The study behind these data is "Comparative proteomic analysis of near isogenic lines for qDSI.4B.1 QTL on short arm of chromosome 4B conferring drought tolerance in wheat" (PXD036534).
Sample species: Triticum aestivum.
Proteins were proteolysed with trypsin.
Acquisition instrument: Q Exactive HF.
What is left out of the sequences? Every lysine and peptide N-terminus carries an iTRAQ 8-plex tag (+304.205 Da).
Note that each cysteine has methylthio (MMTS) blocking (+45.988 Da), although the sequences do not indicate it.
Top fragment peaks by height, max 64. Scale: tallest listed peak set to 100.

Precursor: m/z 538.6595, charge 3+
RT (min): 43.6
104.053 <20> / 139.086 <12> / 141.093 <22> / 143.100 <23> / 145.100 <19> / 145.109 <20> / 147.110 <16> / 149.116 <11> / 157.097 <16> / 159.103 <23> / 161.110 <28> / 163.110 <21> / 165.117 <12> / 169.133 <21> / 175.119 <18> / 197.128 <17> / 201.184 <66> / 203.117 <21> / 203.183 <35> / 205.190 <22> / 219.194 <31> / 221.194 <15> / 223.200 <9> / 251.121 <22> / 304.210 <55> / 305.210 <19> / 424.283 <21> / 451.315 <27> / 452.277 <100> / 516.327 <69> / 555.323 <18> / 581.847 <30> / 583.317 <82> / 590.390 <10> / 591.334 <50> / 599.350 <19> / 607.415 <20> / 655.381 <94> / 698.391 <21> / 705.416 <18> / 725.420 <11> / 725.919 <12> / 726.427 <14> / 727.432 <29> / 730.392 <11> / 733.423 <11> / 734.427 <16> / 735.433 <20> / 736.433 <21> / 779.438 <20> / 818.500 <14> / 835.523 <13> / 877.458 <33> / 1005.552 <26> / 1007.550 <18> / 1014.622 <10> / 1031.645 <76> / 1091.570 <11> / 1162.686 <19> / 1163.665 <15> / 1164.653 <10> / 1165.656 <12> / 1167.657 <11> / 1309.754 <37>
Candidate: FMPVIDRK (prob. 98%)
Modified residues: only the fixed ones
Precursor error: -1.1 ppm
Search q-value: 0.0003
Explained peaks:
104.053 <20> [M immonium] / 139.086 <12> [?] / 141.093 <22> [?] / 143.100 <23> [?] / 145.100 <19> [?] / 145.109 <20> [?] / 147.110 <16> [?] / 149.116 <11> [?] / 157.097 <16> [?] / 159.103 <23> [?] / 161.110 <28> [?] / 163.110 <21> [?] / 165.117 <12> [?] / 169.133 <21> [?] / 175.119 <18> [?] / 197.128 <17> [?] / 201.184 <66> [?] / 203.117 <21> [?] / 203.183 <35> [?] / 205.190 <22> [?] / 219.194 <31> [?] / 221.194 <15> [?] / 223.200 <9> [?] / 251.121 <22> [?] / 304.210 <55> [y2(2+)] / 305.210 <19> [tag ion] / 424.283 <21> [a1] / 451.315 <27> [y1] / 452.277 <100> [b1] / 516.327 <69> [y6(2+)] / 555.323 <18> [a2] / 581.847 <30> [y7(2+)] / 583.317 <82> [b2] / 590.390 <10> [y2-17] / 591.334 <50> [?] / 599.350 <19> [?] / 607.415 <20> [y2] / 655.381 <94> [?] / 698.391 <21> [?] / 705.416 <18> [y3-17] / 725.420 <11> [?] / 725.919 <12> [?] / 726.427 <14> [?] / 727.432 <29> [?] / 730.392 <11> [?] / 733.423 <11> [?] / 734.427 <16> [?] / 735.433 <20> [?] / 736.433 <21> [?] / 779.438 <20> [b4] / 818.500 <14> [y4-17] / 835.523 <13> [y4] / 877.458 <33> [?] / 1005.552 <26> [?] / 1007.550 <18> [b6] / 1014.622 <10> [y6-17] / 1031.645 <76> [y6] / 1091.570 <11> [?] / 1162.686 <19> [y7] / 1163.665 <15> [?] / 1164.653 <10> [?] / 1165.656 <12> [?] / 1167.657 <11> [?] / 1309.754 <37> [?]